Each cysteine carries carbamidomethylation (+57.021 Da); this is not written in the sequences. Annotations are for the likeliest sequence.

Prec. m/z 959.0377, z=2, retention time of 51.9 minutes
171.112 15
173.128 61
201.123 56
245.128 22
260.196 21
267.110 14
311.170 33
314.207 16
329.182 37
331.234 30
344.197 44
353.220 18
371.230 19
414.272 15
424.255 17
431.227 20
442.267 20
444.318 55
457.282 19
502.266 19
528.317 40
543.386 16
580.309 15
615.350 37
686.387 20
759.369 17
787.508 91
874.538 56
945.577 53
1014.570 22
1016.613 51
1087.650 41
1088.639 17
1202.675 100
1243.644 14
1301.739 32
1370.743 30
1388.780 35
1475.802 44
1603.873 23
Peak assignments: y12 at 1202.68, y7 at 787.51, a2 at 173.13, y8 at 874.54, b2 at 201.12, y4 at 444.32, y9 at 945.58, y10 at 1016.61, internal PFV at 344.20, y15 at 1475.80, y11 at 1087.65, internal PFVIA at 528.32, internal IGAS at 329.18, y14 at 1388.78, y13 at 1301.74, y3 at 331.23, y17 at 1603.87, internal PF at 245.13, y2 at 260.20, b5 at 442.27, internal SPFV at 431.23, b4 at 371.23, internal PFVI at 457.28, b4-H2O at 353.22, b5-H2O at 424.26, b3 at 314.21, y5 at 543.39, internal IG at 171.11, a5 at 414.27
Candidate: SLIGASSVDAAASPFVIAIK (near certain, 99%)
Mods: none; Theoretical neutral mass: 1916.0619 Da; Explained intensity: 82%; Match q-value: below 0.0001; Protein match: General amino-acid permease GAP1 (GAP1, P19145); Species: Saccharomyces cerevisiae

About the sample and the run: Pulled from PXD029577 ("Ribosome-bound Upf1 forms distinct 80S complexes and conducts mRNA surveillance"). Organism: Saccharomyces cerevisiae. Recorded for this sample: method: Orbitrap Fusion Lumos, C-terminal FLAG tag dataset. The proteins were cleaved with trypsin.